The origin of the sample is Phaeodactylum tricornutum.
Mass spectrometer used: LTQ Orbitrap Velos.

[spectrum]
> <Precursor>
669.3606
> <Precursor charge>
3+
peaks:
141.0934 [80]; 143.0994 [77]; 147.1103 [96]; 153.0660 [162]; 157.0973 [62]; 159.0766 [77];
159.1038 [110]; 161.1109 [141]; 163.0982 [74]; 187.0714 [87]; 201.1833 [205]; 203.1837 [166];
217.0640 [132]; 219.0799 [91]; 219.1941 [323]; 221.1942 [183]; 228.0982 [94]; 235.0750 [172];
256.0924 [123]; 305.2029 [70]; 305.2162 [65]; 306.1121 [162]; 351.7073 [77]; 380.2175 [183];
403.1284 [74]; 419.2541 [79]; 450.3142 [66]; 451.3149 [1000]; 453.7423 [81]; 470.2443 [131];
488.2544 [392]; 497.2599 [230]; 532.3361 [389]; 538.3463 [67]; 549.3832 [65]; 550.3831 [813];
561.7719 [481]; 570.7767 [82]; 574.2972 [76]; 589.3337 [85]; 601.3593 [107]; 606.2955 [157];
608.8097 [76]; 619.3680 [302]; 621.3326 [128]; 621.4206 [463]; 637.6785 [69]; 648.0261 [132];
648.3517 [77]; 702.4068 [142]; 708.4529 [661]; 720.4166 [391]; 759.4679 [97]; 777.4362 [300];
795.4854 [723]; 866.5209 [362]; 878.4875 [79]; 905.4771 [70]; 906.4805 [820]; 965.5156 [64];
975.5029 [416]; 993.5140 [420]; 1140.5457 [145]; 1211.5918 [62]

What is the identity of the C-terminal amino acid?
K, lysine.

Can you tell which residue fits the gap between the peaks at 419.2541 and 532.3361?
With a residue mass of 113.0841, leucine or isoleucine (L/I) matches the gap of 113.0820.

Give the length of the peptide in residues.
A total of 15 residues.

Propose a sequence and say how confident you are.
[+304.2054]-GGLSTGESM[+15.9949]ASSAVK[+304.2054]
Assignment confidence: 0.99
Could also be: -

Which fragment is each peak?
  451.31 y1+
  906.48 b7+
  550.38 y2+
  795.49 y5+
  708.45 y4+
  621.42 y3+
  993.51 b8+
  975.50 b8-H2O+
  720.42 b5+
  532.34 b3+
  866.52 y6+
  619.37 b4+
  777.44 b6+
  235.08 int. SM[+15.9949]
  306.11 int. SM[+15.9949]A
  1140.55 b9+
  702.41 b5-H2O+
  217.06 int. SM[+15.9949]-H2O
  648.03 p-CH4SO+++
  601.36 b4-H2O+
  219.08 int. M[+15.9949]A
  187.07 int. GE
  419.25 b2+
  878.49 a7+
  648.35 p-CH4SO+++ 13C
  159.08 int. TG
  305.22 cleaved tag
  965.52 a8+
  1211.59 b10+

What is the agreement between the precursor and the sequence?
The m/z calculates to 669.3610, so the error is -0.6 ppm.

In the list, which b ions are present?
b2, b3, b4, b5, b6, b7, b8, b9 and b10.